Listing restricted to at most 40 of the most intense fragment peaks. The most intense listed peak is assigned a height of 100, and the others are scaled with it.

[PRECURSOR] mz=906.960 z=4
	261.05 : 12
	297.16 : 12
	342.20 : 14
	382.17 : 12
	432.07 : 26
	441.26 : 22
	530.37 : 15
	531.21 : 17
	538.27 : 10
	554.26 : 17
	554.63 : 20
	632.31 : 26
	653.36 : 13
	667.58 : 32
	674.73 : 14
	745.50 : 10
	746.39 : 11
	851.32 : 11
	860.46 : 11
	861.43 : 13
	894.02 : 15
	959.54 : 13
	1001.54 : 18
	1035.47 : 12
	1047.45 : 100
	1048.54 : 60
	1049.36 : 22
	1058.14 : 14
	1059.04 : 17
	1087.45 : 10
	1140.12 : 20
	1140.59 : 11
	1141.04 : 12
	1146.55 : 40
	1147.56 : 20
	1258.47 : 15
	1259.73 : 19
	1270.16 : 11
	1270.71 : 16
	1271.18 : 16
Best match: GPAAIQK[+57.0215]NYSPYYNTIDDLKDQIVDLTVGNNK [likely]
Measured neutral mass: 3623.811 Da
Matched peaks: y2 261.05, b4 297.16, a5 382.17, y4 432.07, y5 531.21, b6 538.27, y6 632.31, y18³⁺ 667.58, y7 745.50, y8 860.46, y16²⁺ 894.02, y9 959.54, b18²⁺ 1035.47, y19²⁺ 1058.14, b10 1087.45, b20-H2O²⁺ 1146.55

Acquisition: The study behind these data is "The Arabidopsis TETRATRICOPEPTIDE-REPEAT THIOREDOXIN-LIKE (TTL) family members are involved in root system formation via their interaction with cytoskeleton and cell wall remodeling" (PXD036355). Sample origin: Arabidopsis thaliana. The sample: material: seedlings (2-week-old); extract: anti-GFP immunoprecipitate. Protein cleavage by trypsin. What were the spectra measured on? Orbitrap Fusion. Fragment masses are of low resolution, good to about 0.5 m/z.